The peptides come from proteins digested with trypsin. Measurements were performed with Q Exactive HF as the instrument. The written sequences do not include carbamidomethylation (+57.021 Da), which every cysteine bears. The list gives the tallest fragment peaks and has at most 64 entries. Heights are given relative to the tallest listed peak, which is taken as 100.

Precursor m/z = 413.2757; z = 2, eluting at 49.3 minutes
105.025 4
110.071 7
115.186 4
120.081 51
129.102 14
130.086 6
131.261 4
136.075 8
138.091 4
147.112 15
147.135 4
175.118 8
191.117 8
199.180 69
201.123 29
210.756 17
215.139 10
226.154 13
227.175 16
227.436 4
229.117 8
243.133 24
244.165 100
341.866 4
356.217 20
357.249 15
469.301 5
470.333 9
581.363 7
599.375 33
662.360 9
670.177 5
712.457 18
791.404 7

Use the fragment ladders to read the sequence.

A precursor at m/z 413.2757 with charge 2+ means a neutral mass of 824.537 Da.

The y-ion series, read from the C-terminus, with a start of 19.018 (water plus a proton):
y1 147.112: +128.094 = K
y2 244.165: +97.053 = P
y3 357.249: +113.084 = L/I
y4 470.333: +113.084 = L/I
y5 599.375: +129.042 = E
y6 712.457: +113.082 = L/I
Intact peptide (MH+) less the final y ion: 113.09 = L/I

b series read N-terminus first; origin at a proton (1.007):
b2 227.175: +226.168 = maybe L/I + L/I
b3 356.217: +129.042 = E
b4 469.301: +113.084 = L/I
MH+ - H2O - last b ion: 338.23 = a gap, left open

Record: peptide IIELLPK, matched; mass 824.537 Da, calculated. Caveat: nothing in these steps tells L from I.

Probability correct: 98%
Ion assignments:
- 129.10: y1-H2O+
- 130.09: y1-NH3+
- 147.11: y1+
- 199.18: a2+
- 215.14: int(IE-CO)
- 226.15: y2-H2O+
- 227.18: b2+
- 243.13: int(IE)
- 244.17: y2+
- 356.22: b3+
- 357.25: y3+
- 469.30: b4+
- 470.33: y4+
- 581.36: y5-H2O+
- 599.38: y5+
- 712.46: y6+